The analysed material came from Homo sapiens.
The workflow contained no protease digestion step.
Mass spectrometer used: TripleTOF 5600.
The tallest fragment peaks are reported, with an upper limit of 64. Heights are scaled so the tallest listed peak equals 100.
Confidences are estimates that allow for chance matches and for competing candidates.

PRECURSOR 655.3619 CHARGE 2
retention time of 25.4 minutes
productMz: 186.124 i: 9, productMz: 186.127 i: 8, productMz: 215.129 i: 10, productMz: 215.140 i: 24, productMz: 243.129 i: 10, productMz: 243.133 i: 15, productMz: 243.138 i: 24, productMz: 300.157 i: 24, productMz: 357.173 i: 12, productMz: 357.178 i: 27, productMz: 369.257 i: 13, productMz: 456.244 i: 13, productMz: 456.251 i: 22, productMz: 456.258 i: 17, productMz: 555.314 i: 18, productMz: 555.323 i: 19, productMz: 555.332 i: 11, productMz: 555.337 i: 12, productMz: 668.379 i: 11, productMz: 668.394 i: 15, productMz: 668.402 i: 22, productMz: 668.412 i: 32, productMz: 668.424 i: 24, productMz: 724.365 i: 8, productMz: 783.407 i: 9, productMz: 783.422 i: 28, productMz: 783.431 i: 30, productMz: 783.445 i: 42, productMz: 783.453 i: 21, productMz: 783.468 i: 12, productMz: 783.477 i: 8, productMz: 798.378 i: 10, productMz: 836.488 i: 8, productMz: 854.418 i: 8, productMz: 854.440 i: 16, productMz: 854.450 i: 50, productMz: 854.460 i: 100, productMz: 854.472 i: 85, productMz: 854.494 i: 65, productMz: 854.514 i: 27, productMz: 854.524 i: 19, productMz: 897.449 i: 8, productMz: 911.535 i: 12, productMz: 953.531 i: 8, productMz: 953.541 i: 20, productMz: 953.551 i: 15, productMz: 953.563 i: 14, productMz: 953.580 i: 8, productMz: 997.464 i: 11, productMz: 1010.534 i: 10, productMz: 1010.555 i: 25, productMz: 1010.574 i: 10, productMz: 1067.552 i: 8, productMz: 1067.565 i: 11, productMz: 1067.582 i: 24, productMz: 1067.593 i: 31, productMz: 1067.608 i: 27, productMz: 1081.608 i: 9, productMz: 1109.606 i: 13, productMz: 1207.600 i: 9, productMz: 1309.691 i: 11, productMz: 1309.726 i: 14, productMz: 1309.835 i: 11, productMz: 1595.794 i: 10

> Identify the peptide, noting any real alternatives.
LENVADLVRPSP - high

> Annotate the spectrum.
b8+ (854.460) | y8+ (854.472) | y6+ (668.412) | y7+ (783.431) | b3+ (357.178) | b9+ (1010.555) | y10+ (1067.582) | a2+ (215.140) | y3+ (300.157) | y9+ (953.541) | y5+ (555.323) | y4+ (456.258) | b2+ (243.133) | internal-LVR (369.257) | b4+ (456.244) | precursor+ (1309.691)

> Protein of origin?
Tripeptidyl-peptidase 1 (TPP1, O14773), residues 82 to 93.

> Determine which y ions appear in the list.
y3, y4, y5, y6, y7, y8, y9 and y10.

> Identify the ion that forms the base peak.
The ion observed at m/z 854.460 is b8+. It represents the first 8 residues (LENVADLV), charge 1+.